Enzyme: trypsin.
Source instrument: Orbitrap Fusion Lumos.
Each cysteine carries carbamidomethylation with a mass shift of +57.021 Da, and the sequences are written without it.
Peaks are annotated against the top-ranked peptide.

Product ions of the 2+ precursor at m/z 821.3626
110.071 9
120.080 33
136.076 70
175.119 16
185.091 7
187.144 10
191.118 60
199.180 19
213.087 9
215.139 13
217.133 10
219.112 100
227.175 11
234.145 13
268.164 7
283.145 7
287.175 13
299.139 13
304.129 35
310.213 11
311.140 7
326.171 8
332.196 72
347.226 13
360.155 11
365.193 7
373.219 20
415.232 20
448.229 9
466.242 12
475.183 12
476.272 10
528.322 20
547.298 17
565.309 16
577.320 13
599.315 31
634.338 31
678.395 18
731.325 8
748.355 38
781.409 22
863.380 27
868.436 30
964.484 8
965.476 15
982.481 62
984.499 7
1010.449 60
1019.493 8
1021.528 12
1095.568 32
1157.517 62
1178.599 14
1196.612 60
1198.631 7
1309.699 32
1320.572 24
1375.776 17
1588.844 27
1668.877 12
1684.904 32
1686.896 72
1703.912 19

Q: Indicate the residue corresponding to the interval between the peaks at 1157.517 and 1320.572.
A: Measured gap 163.055 versus residue mass 163.063: a match to tyrosine (Y).

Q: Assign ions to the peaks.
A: immonium F (120.08), immonium Y (136.08), y1 (175.12), b3-H2O (304.13), y5-NH3 (731.33), y5 (748.36), y6 (863.38), y7 (1010.45), y8 (1157.52), y9 (1320.57)

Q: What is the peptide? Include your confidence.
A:
- GTYYFFDCLNWR, probability 0.99

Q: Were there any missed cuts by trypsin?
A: None present.

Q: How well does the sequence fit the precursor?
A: Taking 821.3614 as the calculated m/z, the error equals +1.5 ppm.